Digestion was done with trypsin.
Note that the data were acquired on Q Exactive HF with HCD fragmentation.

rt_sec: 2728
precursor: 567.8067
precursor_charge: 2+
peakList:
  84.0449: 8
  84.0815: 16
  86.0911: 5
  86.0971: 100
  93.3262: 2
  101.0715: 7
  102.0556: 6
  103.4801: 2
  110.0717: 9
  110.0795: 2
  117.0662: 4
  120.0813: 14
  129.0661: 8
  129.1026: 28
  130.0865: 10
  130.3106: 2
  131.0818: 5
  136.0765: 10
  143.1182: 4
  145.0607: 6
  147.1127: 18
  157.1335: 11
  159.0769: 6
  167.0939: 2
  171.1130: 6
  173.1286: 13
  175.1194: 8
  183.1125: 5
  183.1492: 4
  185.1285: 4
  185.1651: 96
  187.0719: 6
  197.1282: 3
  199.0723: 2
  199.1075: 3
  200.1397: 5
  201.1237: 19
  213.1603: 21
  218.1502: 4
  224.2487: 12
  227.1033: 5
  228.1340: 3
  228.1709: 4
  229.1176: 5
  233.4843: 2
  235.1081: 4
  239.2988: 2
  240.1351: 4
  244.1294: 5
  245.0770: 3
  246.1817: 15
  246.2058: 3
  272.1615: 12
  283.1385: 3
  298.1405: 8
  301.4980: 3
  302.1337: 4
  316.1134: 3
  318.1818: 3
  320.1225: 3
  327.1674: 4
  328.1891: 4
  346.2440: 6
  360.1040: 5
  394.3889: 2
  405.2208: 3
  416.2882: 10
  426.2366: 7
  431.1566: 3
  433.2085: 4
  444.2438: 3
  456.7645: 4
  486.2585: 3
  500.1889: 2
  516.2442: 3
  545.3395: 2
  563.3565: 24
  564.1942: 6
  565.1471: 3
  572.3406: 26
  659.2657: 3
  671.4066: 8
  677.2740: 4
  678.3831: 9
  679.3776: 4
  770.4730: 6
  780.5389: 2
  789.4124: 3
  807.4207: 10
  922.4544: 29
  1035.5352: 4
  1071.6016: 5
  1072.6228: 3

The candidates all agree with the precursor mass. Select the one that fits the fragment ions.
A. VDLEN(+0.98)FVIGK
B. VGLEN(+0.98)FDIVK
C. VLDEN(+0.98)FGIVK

The peptide is VLDEN(+0.98)FGIVK (C). Matched ions (b and y): 7 for A, 3 for B and 10 for C.

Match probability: 0.99
Matched peaks:
84.04	immonium E-H2O
84.08	immonium K-NH3
86.10	immonium L/I
102.06	immonium E
120.08	immonium F
129.10	y1-H2O
130.09	y1-NH3
143.12	internal-GI-CO
147.11	y1
171.11	internal-GI
185.17	a2
201.12	internal-LD-CO
213.16	b2
228.17	y2-H2O
229.12	internal-LD
245.08	internal-DE
246.18	y2
318.18	internal-FGI
320.12	internal-N(+0.98)FG
328.19	b3
360.10	internal-DEN(+0.98)
416.29	y4
433.21	internal-N(+0.98)FGI
563.36	y5
678.38	y6
789.41	y7-H2O
807.42	y7
922.45	y8
1035.54	y9